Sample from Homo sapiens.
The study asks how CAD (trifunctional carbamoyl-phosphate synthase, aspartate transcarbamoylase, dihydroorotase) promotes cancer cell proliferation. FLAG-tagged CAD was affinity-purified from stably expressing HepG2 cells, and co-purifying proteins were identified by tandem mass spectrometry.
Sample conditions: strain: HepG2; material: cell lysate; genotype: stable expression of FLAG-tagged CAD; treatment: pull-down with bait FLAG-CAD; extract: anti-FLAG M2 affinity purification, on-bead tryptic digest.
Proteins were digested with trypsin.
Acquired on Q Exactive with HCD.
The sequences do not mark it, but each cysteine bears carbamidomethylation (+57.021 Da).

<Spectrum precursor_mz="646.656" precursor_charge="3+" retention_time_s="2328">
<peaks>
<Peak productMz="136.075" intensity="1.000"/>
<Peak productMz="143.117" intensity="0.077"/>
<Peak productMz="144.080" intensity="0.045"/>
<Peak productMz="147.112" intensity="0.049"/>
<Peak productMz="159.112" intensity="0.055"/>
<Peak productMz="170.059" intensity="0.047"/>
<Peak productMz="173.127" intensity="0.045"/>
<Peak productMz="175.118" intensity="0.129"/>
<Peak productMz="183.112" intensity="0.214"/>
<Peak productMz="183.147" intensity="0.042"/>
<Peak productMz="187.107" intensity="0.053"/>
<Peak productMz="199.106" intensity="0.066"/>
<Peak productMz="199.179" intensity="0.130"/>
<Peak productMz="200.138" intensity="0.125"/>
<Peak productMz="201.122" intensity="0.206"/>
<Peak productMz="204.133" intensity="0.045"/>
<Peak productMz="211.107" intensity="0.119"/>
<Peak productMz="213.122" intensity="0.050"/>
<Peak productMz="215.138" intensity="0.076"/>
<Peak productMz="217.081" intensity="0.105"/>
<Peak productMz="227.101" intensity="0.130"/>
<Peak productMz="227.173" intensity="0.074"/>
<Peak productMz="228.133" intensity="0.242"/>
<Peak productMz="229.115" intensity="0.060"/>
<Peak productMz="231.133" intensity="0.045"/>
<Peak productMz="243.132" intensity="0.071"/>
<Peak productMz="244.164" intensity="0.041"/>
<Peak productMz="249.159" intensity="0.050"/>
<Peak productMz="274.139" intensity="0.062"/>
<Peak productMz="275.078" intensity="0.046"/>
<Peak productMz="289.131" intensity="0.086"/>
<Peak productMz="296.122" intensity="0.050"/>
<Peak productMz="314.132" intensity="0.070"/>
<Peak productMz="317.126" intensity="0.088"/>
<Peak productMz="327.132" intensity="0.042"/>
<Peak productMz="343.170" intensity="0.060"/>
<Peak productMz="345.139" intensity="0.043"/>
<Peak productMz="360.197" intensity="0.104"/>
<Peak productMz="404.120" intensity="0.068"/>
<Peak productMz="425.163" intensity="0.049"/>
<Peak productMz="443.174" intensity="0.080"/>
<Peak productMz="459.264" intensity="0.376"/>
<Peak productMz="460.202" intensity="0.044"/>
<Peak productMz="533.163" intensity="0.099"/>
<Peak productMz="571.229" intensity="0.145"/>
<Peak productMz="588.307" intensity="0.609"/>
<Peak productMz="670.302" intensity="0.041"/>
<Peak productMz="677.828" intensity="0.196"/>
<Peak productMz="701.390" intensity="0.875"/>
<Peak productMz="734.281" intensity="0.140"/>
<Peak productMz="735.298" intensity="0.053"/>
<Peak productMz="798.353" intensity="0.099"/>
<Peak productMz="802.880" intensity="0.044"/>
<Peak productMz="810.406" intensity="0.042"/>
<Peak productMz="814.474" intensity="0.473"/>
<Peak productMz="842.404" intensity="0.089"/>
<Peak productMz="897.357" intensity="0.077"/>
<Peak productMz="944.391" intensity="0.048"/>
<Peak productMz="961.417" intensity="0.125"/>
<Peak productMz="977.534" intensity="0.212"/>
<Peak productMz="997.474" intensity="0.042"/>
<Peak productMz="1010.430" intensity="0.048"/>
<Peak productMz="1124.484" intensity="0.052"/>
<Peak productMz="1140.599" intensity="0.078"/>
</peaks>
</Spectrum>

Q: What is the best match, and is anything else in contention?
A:
1. LNPESEQYYIIEVNAR - confident

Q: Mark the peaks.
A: 136.075 [immonium Y]; 701.390 [y(6)+]; 588.307 [y(5)+]; 814.474 [y(7)+]; 459.264 [y(4)+]; 228.133 [b(2)+]; 977.534 [y(8)+]; 201.122 [internal-EV-CO]; 571.229 [internal-PESEQ]; 227.101 [internal-PE]; 199.179 [internal-II-CO]; 175.118 [y(1)+]; 200.138 [a(2)+]; 961.417 [b(8)+]; 211.107 [b(2)-NH3+]; 217.081 [internal-ES]; 360.197 [y(3)+]; 798.353 [b(7)+]; 443.174 [internal-PESE]; 1140.599 [y(9)+]; 215.138 [internal-IE-CO]; 227.173 [internal-II]; 243.132 [internal-IE]; 314.132 [internal-PES]; 199.106 [internal-PE-CO]; 229.115 [internal-EV]; 343.170 [y(3)-NH3+]; 1124.484 [b(9)+]; 296.122 [internal-PES-H2O]; 944.391 [b(8)-NH3+]; 345.139 [internal-SEQ]; 327.132 [internal-YY]; 670.302 [b(6)+]

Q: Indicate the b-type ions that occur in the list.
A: b2, b6, b7, b8 and b9.

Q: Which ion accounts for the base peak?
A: m/z 136.075 = immonium Y; the immonium ion of tyrosine.

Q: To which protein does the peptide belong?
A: Multifunctional protein CAD (CAD, P27708), residues 671 to 686.